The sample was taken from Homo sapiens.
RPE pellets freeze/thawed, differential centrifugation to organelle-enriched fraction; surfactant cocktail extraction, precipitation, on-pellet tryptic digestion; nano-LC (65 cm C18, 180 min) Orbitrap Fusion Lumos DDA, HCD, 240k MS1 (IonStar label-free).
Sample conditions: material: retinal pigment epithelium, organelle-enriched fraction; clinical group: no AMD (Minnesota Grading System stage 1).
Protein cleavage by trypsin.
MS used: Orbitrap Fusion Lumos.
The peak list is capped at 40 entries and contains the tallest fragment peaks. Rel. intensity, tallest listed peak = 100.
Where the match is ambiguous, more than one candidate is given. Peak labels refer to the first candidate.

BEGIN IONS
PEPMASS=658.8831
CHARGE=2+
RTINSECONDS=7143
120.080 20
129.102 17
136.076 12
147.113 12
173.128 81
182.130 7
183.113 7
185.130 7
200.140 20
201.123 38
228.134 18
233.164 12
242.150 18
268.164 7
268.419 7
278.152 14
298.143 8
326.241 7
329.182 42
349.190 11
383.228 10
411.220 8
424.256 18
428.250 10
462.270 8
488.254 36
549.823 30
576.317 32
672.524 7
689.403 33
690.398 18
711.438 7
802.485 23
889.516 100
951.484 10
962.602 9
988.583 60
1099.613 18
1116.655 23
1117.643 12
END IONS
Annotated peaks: [(129.102, "y1-18"), (147.113, "y1"), (173.128, "a2"), (183.113, "b2-18"), (185.130, "int. LA"), (200.140, "int. QV-28"), (201.123, "b2"), (228.134, "int. QV"), (242.150, "int. LQ"), (278.152, "y2"), (329.182, "b3"), (349.190, "y3"), (411.220, "b4-17"), (428.250, "b4"), (462.270, "y4"), (549.823, "y10-18^2"), (576.317, "y5"), (689.403, "y6"), (802.485, "y7"), (889.516, "y8"), (988.583, "y9"), (1099.613, "y10-17")]
Possible identities:
1. SLQVSLINLAMK (confidence 99%)
Chemical formula: C58H105N15O17S
Calculated monoisotopic mass: 1315.7534 Da
Mass error: -1.3 ppm
Protein: Vacuolar protein sorting-associated protein 35 (VPS35, Q96QK1)
Location: 349-360
Taxon: Homo sapiens
Termini: one end was not made by the enzyme
Order not shown by the fragments: S1-L2